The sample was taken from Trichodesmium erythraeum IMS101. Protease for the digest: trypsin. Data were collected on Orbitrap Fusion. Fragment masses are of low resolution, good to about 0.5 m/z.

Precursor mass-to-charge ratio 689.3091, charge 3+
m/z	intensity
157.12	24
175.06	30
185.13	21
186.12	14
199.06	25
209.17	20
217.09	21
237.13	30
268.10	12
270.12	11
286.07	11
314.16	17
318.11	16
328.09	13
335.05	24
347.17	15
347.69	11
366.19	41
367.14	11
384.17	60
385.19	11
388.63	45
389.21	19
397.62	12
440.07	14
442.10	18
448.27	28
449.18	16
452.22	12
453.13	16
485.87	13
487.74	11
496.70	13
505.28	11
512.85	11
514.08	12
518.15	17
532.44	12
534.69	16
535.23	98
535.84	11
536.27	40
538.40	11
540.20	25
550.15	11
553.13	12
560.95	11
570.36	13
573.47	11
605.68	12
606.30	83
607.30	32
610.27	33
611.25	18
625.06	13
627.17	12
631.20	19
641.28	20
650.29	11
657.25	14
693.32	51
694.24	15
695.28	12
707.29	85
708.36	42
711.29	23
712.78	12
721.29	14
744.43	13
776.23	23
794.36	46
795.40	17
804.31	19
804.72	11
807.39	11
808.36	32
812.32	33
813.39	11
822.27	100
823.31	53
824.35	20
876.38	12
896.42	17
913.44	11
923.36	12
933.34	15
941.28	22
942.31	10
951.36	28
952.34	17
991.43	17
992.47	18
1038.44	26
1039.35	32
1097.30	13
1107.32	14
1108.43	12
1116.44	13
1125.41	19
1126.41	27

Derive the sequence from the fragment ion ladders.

The neutral mass of the precursor (m/z 689.3091, 3+) is 2064.905 Da.

y series from the C-terminal end, starting value H2O + H+ (19.018):
y1 175.06: +156.04 = R
y2 335.05: +159.99 = C(+57.02)
y3 448.27: +113.22 = L/I
y4 535.23: +86.96 = S
y5 606.30: +71.07 = A
y6 707.29: +100.99 = T
y7 822.27: +114.98 = D
y8 951.36: +129.09 = E
y9 1038.44: +87.08 = S
y10 1125.41: +86.97 = S
MH+ minus the last y ion: 940.50 = an open gap

b ions, from the N-terminus, starting at a proton (1.007):
b2 237.13: +236.12 = a gap that may be H + V (this step gives no order)
b3 384.17: +147.04 = F
b5 610.27: +226.10 = a gap that may be E + P, or L/I + L/I (this step gives no order)
b6 711.29: +101.02 = T
b7 812.32: +101.03 = T

The complement of y 1125.41 lies 129.19 from b 812.32: E

What the steps support is <gap 236.12>F<gap 226.10>TTESSEDTASLC[Carbamidomethyl]R; they leave the rest open. L = Leu or Ile.

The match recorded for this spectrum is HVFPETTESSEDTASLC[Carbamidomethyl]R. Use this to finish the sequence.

236.12: HV, 236.127 by calculation
226.10: PE, 226.095 by calculation
Peptide mass: 2064.906 Da (calculated).

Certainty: 99%
Assignments: y1-H2O = 157.12, y1 = 175.06, b2 = 237.13, y2-NH3 = 318.11, y2 = 335.05, b3-H2O = 366.19, b3-H2O isotope = 367.14, b3 = 384.17, b3 isotope = 385.19, y3 = 448.27, y4 = 535.23, y5 = 606.30, y5 isotope = 607.30, b5 = 610.27, b5 isotope = 611.25, b6-H2O = 693.32, b6-H2O isotope = 694.24, y6 = 707.29, y6 isotope = 708.36, b6 = 711.29, b7-H2O = 794.36, b7-H2O isotope = 795.40, y7-H2O = 804.31, b7 = 812.32, b7 isotope = 813.39, y7 = 822.27, y7 isotope = 823.31, a8 = 913.44, b8-H2O = 923.36, y8-H2O = 933.34, y8 = 951.36, y8 isotope = 952.34, y9 = 1038.44, y10 = 1125.41